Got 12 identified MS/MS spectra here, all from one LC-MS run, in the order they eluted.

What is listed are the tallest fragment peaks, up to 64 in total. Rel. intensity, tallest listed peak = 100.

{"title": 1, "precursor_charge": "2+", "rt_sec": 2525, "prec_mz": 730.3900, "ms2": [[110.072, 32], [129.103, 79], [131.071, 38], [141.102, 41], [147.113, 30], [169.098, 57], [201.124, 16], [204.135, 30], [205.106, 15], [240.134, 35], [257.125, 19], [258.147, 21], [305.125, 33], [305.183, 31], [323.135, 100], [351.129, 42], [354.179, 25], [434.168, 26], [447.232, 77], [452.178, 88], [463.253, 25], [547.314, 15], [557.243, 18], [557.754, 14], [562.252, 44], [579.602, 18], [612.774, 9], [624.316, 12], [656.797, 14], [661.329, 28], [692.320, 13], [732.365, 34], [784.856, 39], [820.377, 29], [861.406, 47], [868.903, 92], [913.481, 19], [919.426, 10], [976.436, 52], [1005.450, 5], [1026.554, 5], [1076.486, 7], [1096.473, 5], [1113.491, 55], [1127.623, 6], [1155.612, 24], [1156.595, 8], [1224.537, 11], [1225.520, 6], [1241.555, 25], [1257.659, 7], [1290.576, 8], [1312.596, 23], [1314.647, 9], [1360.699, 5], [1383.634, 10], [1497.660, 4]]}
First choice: VNDTVRLDLETGK
Chance of being right: 0.90
Assignments: 147.113 = y1, 204.135 = y2, 305.183 = y3, 547.314 = y5, 1360.699 = y12, 913.481 = b8, 1026.554 = b9, 1155.612 = b10, 129.103 = y1-H2O

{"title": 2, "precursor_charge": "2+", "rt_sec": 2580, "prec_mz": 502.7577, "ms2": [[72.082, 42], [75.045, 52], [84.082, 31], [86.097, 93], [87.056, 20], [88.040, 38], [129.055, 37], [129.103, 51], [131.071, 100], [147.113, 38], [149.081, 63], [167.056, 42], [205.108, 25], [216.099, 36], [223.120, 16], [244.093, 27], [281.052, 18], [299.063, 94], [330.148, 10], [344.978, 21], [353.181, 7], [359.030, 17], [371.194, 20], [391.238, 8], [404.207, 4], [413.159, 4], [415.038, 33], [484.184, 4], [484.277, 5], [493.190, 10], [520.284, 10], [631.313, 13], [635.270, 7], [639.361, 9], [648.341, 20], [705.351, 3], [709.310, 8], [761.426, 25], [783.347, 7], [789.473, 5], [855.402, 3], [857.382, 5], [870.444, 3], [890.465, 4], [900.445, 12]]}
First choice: NEIQEIMK
Chance of being right: 0.99
Assignments: 147.113 = y1, 391.238 = y3, 520.284 = y4, 648.341 = y5, 761.426 = y6, 890.465 = y7, 244.093 = b2, 129.103 = y1-H2O, 631.313 = y5-NH3, 87.056 = a1, 216.099 = a2, 353.181 = internal EIQ-H2O, 371.194 = internal EIQ, 484.277 = internal IQEI, 84.082 = immonium K-NH3, 86.097 = immonium L/I

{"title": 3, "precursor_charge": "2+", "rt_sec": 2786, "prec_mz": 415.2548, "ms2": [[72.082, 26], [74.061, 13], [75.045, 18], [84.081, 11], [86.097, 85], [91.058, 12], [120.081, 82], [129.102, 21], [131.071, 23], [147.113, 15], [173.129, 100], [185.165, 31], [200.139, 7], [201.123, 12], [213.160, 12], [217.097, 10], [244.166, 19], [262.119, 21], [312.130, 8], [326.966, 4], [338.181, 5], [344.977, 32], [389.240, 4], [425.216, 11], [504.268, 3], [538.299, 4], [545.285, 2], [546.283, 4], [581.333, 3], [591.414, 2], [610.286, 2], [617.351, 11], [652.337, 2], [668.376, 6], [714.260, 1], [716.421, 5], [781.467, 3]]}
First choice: IVLDIEK
Chance of being right: 0.98
Assignments: 147.113 = y1, 389.240 = y3, 504.268 = y4, 617.351 = y5, 716.421 = y6, 213.160 = b2, 129.102 = y1-H2O, 185.165 = a2, 72.082 = immonium V, 84.081 = immonium K-NH3, 86.097 = immonium L/I

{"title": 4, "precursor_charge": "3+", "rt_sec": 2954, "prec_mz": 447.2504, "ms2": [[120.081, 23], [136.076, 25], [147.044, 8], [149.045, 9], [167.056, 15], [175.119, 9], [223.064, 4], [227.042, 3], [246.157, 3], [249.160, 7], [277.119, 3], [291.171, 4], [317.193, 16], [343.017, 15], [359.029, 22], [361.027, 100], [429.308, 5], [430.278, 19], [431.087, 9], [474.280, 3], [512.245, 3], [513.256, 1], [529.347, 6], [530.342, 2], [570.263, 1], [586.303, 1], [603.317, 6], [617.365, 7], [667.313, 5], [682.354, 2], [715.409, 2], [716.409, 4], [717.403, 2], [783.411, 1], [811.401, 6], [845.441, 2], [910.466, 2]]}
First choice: KYGYLGEVIAAR
Chance of being right: 0.99
Assignments: 175.119 = y1, 246.157 = y2, 317.193 = y3, 430.278 = y4, 529.347 = y5, 715.409 = y7, 512.245 = b4, 682.354 = b6, 811.401 = b7, 910.466 = b8, 136.076 = immonium Y

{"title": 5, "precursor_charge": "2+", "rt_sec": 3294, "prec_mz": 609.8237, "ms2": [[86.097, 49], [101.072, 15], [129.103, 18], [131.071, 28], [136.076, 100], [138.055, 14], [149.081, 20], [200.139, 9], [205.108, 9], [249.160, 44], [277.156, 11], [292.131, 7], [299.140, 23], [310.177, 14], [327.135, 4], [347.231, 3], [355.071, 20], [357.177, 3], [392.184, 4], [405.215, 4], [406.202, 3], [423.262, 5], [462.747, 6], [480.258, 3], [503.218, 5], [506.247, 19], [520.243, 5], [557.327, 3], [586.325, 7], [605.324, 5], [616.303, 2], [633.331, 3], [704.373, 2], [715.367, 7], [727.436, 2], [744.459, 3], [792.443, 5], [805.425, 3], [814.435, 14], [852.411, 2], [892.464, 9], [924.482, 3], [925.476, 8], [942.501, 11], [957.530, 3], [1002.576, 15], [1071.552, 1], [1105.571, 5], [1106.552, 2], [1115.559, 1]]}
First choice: LYQVEYIYK
Chance of being right: 0.99
Assignments: 310.177 = y2, 423.262 = y3, 586.325 = y4, 715.367 = y5, 814.435 = y6, 942.501 = y7, 1105.571 = y8, 277.156 = b2, 405.215 = b3, 633.331 = b5, 129.103 = y1-H2O, 924.482 = y7-H2O, 925.476 = y7-NH3, 462.747 = y7-H2O^2+, 616.303 = b5-NH3, 249.160 = a2, 292.131 = internal YQ, 357.177 = internal QVE, 392.184 = internal VEY, 406.202 = internal EYI, 520.243 = internal YQVE, 86.097 = immonium L/I, 101.072 = immonium Q, 136.076 = immonium Y

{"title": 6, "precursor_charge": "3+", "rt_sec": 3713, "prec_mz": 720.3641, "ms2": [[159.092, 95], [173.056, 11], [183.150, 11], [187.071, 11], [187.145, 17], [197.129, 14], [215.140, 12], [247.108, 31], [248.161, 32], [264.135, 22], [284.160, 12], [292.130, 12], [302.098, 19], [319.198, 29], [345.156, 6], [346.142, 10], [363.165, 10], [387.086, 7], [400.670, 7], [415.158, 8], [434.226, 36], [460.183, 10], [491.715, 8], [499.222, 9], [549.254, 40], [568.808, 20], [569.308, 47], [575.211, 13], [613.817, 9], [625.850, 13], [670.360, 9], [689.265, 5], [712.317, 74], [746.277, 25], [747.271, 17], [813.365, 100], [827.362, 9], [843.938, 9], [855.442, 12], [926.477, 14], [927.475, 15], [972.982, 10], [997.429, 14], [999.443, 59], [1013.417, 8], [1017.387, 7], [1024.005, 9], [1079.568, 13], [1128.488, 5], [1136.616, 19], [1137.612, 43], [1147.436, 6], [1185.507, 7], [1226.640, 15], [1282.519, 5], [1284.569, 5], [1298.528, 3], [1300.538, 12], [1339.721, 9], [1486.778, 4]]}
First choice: LTEEEAFLFNSNYRGQIK
Chance of being right: 0.90
Assignments: 1079.568 = y9, 1226.640 = y10, 613.817 = y10^2+, 1339.721 = y11, 670.360 = y11^2+, 1486.778 = y12, 843.938 = y14^2+, 972.982 = y16^2+, 215.140 = b2, 197.129 = b2-H2O, 187.145 = a2

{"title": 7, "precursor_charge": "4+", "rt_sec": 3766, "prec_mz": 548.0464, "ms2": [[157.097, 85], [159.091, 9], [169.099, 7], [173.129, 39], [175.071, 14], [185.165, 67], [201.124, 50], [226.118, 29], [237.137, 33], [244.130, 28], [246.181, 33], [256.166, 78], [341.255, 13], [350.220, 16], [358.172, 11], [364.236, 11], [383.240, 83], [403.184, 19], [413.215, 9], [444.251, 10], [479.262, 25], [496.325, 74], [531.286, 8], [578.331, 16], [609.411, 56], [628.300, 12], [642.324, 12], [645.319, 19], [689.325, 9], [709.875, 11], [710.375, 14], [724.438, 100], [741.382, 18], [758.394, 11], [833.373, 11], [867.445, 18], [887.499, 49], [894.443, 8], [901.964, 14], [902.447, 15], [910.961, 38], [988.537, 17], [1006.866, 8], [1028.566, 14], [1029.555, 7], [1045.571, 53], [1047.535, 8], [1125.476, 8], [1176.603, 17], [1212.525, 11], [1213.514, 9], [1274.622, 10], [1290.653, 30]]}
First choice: VGVISSIDKNMGTYDIIHVK
Chance of being right: 0.99
Assignments: 246.181 = y2, 383.240 = y3, 496.325 = y4, 609.411 = y5, 724.438 = y6, 887.499 = y7, 444.251 = y7^2+, 988.537 = y8, 1045.571 = y9, 1176.603 = y10, 1290.653 = y11, 709.875 = y12^2+, 867.445 = y15^2+, 910.961 = y16^2+, 157.097 = b2, 256.166 = b3, 758.394 = y13-H2O^2+, 901.964 = y16-H2O^2+, 902.447 = y16-NH3^2+, 173.129 = internal IS-CO, 175.071 = internal SS, 201.124 = internal IS, 237.137 = internal HV, 244.130 = internal DK, 350.220 = internal IHV, 358.172 = internal DKN, 364.236 = internal IIH, 403.184 = internal SSID, 479.262 = internal DIIH, 710.375 = y12^2+ M+1

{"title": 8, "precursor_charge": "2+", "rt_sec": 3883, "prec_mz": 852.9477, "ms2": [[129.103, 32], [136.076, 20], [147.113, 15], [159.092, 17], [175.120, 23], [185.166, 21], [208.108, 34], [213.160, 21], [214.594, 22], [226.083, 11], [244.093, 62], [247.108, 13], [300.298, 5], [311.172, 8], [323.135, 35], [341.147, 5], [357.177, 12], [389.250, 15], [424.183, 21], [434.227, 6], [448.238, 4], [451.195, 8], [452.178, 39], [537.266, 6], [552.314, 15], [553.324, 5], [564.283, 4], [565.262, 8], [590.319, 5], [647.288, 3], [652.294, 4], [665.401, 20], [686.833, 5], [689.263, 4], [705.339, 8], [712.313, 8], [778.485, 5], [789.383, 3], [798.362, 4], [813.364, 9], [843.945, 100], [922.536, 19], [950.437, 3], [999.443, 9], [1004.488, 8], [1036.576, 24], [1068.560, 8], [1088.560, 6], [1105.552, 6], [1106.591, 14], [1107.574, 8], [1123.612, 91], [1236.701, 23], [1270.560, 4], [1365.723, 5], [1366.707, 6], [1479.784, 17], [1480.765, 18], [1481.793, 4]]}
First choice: QPNEISNGSILYTLR
Chance of being right: 0.99
Assignments: 175.120 = y1, 389.250 = y3, 552.314 = y4, 665.401 = y5, 778.485 = y6, 922.536 = y8, 1036.576 = y9, 1123.612 = y10, 1236.701 = y11, 1365.723 = y12, 1479.784 = y13, 1106.591 = y10-NH3, 208.108 = b2-H2O, 323.135 = b3-NH3, 451.195 = b4-H2O, 452.178 = b4-NH3, 564.283 = b5-H2O, 565.262 = b5-NH3, 652.294 = b6-NH3, 843.945 = precursor-H2O^2+, 226.083 = internal NE-H2O, 244.093 = internal NE, 341.147 = internal PNE, 357.177 = internal NEI, 136.076 = immonium Y

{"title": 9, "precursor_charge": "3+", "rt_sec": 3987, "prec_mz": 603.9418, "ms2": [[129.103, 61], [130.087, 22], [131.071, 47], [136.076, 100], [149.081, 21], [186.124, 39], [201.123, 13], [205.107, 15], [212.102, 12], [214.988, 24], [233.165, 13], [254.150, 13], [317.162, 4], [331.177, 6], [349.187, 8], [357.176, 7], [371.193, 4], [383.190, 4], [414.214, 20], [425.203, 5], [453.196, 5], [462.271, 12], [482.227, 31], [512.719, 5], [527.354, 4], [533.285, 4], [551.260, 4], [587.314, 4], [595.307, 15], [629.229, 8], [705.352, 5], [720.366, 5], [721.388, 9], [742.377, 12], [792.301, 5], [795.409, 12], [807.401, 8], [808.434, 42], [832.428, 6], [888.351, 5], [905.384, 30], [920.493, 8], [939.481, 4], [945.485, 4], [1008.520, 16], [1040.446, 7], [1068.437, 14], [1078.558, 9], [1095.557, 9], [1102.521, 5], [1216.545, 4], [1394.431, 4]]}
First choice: IYHFDNDYFIGKYD
Chance of being right: 0.90
Assignments: 425.203 = y3, 482.227 = y4, 595.307 = y5, 742.377 = y6, 414.214 = b3, 905.384 = b7, 453.196 = b7^2+, 1068.437 = b8, 888.351 = b7-NH3, 1040.446 = a8, 349.187 = internal GKY, 462.271 = internal IGKY, 136.076 = immonium Y

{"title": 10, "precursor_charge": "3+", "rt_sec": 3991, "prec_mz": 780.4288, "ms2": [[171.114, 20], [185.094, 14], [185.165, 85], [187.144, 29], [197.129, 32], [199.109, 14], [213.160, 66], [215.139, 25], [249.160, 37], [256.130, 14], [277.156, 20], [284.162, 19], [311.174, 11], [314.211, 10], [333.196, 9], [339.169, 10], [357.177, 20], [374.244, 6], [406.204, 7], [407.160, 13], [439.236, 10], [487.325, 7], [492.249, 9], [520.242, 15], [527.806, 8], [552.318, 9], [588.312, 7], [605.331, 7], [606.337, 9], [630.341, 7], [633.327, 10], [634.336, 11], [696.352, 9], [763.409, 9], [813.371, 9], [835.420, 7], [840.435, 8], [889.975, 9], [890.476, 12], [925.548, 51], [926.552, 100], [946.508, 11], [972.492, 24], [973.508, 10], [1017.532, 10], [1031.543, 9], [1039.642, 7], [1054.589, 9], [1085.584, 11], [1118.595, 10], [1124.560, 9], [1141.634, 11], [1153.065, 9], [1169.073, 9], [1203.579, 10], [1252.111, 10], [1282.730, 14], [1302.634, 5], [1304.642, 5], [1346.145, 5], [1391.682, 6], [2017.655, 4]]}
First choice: YRPNVLNDIISHEQVISTIK
Chance of being right: 0.90
Assignments: 1054.589 = y9, 527.806 = y9^2+, 1141.634 = y10, 630.341 = b5, 972.492 = b8, 1085.584 = b9, 840.435 = b14^2+, 889.975 = b15^2+, 946.508 = b16^2+, 634.336 = b11-H2O^2+, 1031.543 = b18-H2O^2+, 890.476 = b15^2+ M+1
Probably mixed in: IYENIPNNILLNK, 2+, precursor 779.43. Ions: 277.156 = b2, 374.244 = y3, 406.204 = b3, 487.325 = y4, 520.242 = b4, 633.327 = b5, 925.548 = y8

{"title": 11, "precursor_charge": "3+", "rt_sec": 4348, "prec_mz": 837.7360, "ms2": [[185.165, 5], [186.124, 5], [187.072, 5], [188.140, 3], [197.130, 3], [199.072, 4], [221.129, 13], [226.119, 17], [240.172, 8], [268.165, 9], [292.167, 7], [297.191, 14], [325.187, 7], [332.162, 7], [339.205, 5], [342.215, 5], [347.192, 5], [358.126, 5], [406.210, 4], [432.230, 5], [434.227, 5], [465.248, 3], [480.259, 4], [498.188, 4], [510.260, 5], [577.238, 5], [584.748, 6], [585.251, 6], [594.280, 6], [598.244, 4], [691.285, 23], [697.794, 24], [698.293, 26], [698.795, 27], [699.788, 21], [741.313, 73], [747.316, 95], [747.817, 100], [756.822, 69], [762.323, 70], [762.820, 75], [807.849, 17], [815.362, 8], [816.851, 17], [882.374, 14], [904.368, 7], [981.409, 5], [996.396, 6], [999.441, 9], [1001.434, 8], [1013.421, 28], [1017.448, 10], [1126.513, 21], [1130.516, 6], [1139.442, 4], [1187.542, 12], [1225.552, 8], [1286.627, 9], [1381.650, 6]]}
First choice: NEDNSSKELIGVVIMENEYEAK
Chance of being right: 0.90
Assignments: 347.192 = y3, 510.260 = y4, 882.374 = y7, 1013.421 = y8, 1126.513 = y9, 1381.650 = y12, 904.368 = b8, 1017.448 = b9, 1130.516 = b10, 1187.542 = b11, 594.280 = b11^2+, 1286.627 = b12, 996.396 = y8-NH3, 999.441 = b9-H2O

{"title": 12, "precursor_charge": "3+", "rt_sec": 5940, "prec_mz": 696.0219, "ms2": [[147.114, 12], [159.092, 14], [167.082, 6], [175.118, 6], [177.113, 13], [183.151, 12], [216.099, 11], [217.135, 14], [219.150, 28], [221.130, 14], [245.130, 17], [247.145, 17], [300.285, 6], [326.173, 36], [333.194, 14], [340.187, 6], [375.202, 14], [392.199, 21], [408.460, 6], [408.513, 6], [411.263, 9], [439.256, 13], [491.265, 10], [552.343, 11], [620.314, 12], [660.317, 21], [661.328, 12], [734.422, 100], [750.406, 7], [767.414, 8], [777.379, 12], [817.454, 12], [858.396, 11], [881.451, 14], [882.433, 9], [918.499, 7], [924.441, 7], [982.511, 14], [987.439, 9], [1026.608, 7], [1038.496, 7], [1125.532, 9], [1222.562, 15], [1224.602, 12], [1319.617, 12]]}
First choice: TNPLDLLPPSNFSLDEWK
Chance of being right: 0.99
Assignments: 147.114 = y1, 333.194 = y2, 777.379 = y6, 924.441 = y7, 1038.496 = y8, 1125.532 = y9, 1222.562 = y10, 1319.617 = y11, 660.317 = y11^2+, 216.099 = b2, 750.406 = b7-NH3, 326.173 = internal PLD, 439.256 = internal PLDL, 552.343 = internal PLDLL, 159.092 = immonium W

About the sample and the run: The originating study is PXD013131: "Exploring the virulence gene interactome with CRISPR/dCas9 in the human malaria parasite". Origin (species): Plasmodium falciparum 3D7. Sample details: strain: 3D7. The digesting enzyme was trypsin. Instrument: Q Exactive HF-X (fragmentation by HCD).